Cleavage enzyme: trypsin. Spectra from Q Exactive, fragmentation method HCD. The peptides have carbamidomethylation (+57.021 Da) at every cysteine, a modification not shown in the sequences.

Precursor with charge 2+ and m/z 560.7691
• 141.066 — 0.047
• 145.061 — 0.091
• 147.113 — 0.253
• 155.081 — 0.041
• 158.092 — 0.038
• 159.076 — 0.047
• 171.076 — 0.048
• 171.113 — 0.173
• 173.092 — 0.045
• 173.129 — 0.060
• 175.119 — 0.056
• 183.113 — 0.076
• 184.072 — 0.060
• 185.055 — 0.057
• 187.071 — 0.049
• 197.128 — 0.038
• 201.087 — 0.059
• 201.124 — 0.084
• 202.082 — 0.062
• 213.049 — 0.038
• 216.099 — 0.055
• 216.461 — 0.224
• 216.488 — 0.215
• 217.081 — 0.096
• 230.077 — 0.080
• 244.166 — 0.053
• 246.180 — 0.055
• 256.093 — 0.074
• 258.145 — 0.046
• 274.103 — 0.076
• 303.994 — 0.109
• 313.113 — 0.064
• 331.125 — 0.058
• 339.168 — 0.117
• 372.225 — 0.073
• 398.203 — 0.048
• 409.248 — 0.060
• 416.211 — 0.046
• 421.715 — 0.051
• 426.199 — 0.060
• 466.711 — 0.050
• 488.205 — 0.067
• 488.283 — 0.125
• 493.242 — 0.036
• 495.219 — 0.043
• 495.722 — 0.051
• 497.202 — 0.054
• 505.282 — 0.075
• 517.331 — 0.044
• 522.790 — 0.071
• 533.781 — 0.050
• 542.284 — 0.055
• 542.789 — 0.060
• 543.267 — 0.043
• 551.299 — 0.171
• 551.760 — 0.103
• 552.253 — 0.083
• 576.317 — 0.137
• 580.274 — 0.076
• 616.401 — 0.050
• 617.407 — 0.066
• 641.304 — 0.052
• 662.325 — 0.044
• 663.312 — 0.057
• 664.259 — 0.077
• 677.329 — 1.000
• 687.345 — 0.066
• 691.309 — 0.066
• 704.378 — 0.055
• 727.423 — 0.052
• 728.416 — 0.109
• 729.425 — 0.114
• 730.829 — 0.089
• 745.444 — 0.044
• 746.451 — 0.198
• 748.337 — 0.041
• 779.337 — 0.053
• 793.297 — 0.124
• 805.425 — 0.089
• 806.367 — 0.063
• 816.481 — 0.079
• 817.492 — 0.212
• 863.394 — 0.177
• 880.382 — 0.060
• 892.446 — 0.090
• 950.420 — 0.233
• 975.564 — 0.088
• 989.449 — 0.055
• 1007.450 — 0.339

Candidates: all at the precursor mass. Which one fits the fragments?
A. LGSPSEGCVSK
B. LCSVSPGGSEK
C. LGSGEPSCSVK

The answer is C, LGSGEPSCSVK. The number of matched b and y ions is 7 for A, 2 for B and 12 for C.

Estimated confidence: 0.99
Explained peaks: 677.33 y6, 1007.45 y10, 147.11 y1, 950.42 y9, 863.39 y8, 171.11 b2, 339.17 y6++, 551.76 parent-H2O++, 552.25 parent-NH3++, 580.27 y5, 274.10 internal SGE, 256.09 internal SGE-H2O, 806.37 y7, 202.08 internal GSG, 426.20 b5-H2O, 184.07 internal GSG-H2O, 331.13 internal GSGE, 989.45 y10-H2O, 246.18 y2, 495.72 y10-H2O++ 13C, 466.71 y9-H2O++, 258.15 b3, 495.22 y10-H2O++, 493.24 y4
Probable co-eluting peptide: DNSTQAMQVK [z=2] - 230.08 b2, 505.28 y4, 576.32 y5, 704.38 y6, 805.43 y7